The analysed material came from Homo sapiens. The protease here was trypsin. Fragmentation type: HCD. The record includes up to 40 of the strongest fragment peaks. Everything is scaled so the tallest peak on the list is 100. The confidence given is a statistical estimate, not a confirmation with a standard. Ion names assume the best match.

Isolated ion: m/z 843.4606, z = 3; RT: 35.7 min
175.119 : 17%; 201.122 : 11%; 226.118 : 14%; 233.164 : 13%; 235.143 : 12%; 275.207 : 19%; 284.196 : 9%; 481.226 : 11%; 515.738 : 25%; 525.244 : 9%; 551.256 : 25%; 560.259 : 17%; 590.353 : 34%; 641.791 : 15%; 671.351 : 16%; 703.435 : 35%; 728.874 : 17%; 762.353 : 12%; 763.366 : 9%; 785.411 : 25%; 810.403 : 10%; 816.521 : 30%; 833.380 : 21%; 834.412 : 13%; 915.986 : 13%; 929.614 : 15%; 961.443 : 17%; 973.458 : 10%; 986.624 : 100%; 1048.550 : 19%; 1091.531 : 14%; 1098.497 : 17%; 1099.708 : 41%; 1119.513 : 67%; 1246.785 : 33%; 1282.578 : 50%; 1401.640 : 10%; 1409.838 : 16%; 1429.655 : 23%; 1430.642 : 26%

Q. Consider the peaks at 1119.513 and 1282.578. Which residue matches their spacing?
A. gap=163.065; residue=tyrosine (Y); residue mass=163.063

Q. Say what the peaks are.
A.
  275.207 y2
  590.353 y5
  703.435 y6
  816.521 y7
  929.614 y8
  986.624 y9
  1099.708 y10
  1246.785 y11
  1409.838 y12
  762.353 b6
  833.380 b7
  961.443 b8
  481.226 b8²⁺
  1119.513 b10
  560.259 b10²⁺
  1282.578 b11
  641.791 b11²⁺
  1429.655 b12
  515.738 b9-H2O²⁺
  551.256 b10-H2O²⁺
  763.366 b13-NH3²⁺
  235.143 a2
  201.122 internal-IS
  284.196 internal-IGL

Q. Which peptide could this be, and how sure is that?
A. YVNRNDAQSAYFIGLLISLDKK
Conf.: 0.90